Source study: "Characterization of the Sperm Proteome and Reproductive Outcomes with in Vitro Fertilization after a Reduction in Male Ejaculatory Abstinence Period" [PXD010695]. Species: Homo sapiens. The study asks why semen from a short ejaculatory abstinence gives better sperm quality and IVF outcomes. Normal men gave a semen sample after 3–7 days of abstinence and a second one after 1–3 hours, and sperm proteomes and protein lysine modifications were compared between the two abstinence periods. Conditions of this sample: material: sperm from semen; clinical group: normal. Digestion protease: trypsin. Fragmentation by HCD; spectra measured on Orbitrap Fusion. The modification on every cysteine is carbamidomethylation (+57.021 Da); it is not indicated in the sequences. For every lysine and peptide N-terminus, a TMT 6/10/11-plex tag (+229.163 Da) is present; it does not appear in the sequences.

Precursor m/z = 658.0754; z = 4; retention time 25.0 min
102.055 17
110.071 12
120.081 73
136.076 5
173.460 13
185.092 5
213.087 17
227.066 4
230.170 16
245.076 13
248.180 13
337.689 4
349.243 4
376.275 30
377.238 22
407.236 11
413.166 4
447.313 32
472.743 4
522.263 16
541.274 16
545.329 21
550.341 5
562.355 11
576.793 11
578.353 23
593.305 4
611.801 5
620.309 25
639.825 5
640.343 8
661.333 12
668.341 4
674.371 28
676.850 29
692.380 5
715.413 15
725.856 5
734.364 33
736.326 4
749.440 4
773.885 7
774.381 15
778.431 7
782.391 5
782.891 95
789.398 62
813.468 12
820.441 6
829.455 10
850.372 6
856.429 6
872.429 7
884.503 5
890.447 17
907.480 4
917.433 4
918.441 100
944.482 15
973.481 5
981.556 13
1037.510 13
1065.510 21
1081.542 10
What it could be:
1. FPAEDEFPDLSAHN(deam)NHMAK 95%
Modifications: deamidation on N14 | Molecular formula: C111[13C]8H175N27[15N]2O36S | Calculated monoisotopic mass: 2628.2684 Da | Error: +1.5 ppm | Bonds covered: 17 of 18 | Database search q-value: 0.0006 | Species: Homo sapiens | Observed mass: 2628.272 Da | Order not fixed by the main ion series: P2-A3
Annotated peaks:
  376.275 y_1
  447.313 y_2
  578.353 y_3
  715.413 y_4
  829.455 y_5
  944.482 y_6
  472.743 y_6²⁺
  1081.542 y_7
  541.274 y_7²⁺
  576.793 y_8²⁺
  620.309 y_9²⁺
  676.850 y_10²⁺
  734.364 y_11²⁺
  782.891 y_12²⁺
  522.263 y_12³⁺
  856.429 y_13²⁺
  377.238 b_1
  545.329 b_3
  674.371 b_4
  789.398 b_5
  918.441 b_6
  1065.510 b_7
  611.801 y_9-NH3²⁺
  668.341 y_10-NH3²⁺
  725.856 y_11-NH3²⁺
  773.885 y_12-H2O²⁺
  774.381 y_12-NH3²⁺
  349.243 a_1
  890.447 a_6
  1037.510 a_7
  185.092 int(PD-CO)
  213.087 int(PD)
  227.066 int(ED-H2O)
  245.076 int(ED)
  413.166 int(PAED)
  102.055 immonium E
  110.071 immonium H
  120.081 immonium F
  230.170 whole tag